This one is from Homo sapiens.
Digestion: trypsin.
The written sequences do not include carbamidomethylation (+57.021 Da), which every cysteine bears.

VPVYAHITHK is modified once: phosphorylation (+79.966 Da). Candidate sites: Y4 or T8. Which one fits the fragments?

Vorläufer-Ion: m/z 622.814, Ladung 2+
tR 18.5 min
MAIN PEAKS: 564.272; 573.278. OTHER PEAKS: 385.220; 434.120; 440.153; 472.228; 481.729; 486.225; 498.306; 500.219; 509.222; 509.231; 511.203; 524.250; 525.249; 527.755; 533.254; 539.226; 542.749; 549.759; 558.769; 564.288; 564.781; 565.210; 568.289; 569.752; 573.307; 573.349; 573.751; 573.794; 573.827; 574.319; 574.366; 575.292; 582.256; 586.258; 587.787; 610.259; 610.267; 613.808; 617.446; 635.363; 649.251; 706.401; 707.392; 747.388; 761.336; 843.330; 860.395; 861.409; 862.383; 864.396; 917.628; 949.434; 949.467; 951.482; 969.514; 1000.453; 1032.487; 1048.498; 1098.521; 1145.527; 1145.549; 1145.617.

For b5+ at 610.267, y5+ at 635.363 and y6+ at 706.401, Y4 gives a match and placement on T8 gives none. Answer: Y4 (VPVY(ph)AHITHK).

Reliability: 99%
Ion assignments: y3+ 385.220, y4+ 498.306, y5+ 635.363, y6+ 706.401, y7+ 949.434, y8+ 1048.498, y9+ 1145.549, y9++ 573.278, b4+ 539.226, b5+ 610.267, b7+ 860.395, b9+ 1098.521, b9++ 549.759, y9-H2O++ 564.272, b8-H2O++ 472.228, precursor-H3PO4++ 573.827, precursor-H2O++ 613.808, PVY(ph)AHI internal 761.336